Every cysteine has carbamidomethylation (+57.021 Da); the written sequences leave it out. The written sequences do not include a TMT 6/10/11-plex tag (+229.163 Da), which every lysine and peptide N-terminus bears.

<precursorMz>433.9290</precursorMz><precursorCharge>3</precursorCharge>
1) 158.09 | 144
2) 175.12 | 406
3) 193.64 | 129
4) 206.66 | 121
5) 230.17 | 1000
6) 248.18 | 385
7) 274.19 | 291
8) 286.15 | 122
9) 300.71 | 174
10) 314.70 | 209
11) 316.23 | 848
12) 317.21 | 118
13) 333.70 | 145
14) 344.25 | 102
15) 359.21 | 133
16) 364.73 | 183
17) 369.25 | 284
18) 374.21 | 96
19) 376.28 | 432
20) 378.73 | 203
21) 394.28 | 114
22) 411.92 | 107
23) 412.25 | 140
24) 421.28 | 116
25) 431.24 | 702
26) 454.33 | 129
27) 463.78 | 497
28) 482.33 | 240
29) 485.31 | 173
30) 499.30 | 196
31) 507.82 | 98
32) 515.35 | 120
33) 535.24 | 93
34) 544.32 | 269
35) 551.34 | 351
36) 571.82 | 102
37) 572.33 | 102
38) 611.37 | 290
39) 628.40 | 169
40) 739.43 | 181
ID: RLEQLGAQR (confidence 99%)
Modified residues: only the fixed ones | Intensity explained: 50% | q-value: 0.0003 | Protein: NADPH--cytochrome P450 reductase (POR, P16435) | Position in protein: 191-199 | Protein's organism: Homo sapiens | Neutral mass: 1298.765 Da
What each peak is: 158.09 -> y1-NH3, 175.12 -> y1, 193.64 -> b1++, 230.17 -> cleaved tag, 286.15 -> y2-NH3, 314.70 -> b3++, 374.21 -> y3, 378.73 -> b4++, 431.24 -> y4, 463.78 -> b6++, 482.33 -> b2-NH3, 499.30 -> b7++, 544.32 -> y5, 611.37 -> b3-NH3, 628.40 -> b3, 739.43 -> b4-NH3

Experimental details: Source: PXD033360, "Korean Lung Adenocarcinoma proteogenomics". Derived from Homo sapiens. Sample details: material: lung tissue; clinical group: never-smoker lung adenocarcinoma without EGFR or ALK alteration; extract: tryptic peptides, high-pH reversed-phase fraction, global proteome; fraction: 20. For digestion, trypsin was used. Acquisition details: instrument Q Exactive, fragmentation HCD.